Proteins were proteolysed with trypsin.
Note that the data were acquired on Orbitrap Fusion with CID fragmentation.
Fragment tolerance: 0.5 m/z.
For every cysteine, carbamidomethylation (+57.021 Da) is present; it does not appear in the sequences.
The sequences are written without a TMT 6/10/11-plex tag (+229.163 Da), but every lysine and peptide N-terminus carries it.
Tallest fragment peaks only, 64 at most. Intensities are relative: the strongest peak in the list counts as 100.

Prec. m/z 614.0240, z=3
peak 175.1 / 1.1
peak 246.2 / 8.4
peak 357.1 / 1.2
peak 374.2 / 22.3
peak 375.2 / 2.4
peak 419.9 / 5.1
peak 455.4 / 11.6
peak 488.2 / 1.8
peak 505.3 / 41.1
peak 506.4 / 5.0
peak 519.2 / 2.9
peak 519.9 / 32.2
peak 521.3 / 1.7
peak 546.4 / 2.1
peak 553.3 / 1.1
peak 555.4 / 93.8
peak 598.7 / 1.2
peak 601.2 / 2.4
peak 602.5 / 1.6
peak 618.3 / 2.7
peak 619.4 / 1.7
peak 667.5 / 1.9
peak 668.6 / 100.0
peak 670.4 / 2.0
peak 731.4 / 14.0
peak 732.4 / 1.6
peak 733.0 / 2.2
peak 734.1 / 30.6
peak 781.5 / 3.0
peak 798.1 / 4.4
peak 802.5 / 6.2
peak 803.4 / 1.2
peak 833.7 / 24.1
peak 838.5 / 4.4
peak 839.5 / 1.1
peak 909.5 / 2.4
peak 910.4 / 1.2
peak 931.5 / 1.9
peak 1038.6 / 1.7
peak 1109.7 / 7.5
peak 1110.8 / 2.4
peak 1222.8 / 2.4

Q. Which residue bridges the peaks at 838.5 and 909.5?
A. Observed 71.0, residue mass 71.0, matched to alanine (A).

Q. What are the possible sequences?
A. PILDLGAEALIMQAR - confident, 99%

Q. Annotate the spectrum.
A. y2 = 246.2, y3 = 374.2, y3 M+1 = 375.2, b6^2 = 419.9, b7^2 = 455.4, y4 = 505.3, y4 M+1 = 506.4, b8^2 = 519.9, b9-H2O^2 = 546.4, b9^2 = 555.4, y5 = 618.3, b11^2 = 668.6, y6 = 731.4, y6 M+1 = 732.4, b12^2 = 734.1, b5 = 781.5, b13^2 = 798.1, y7 = 802.5, y7 M+1 = 803.4, b14^2 = 833.7, b6 = 838.5, b6 M+1 = 839.5, b7 = 909.5, b7 M+1 = 910.4, y8 = 931.5, b8 = 1038.6, b9 = 1109.7, b9 M+1 = 1110.8, b10 = 1222.8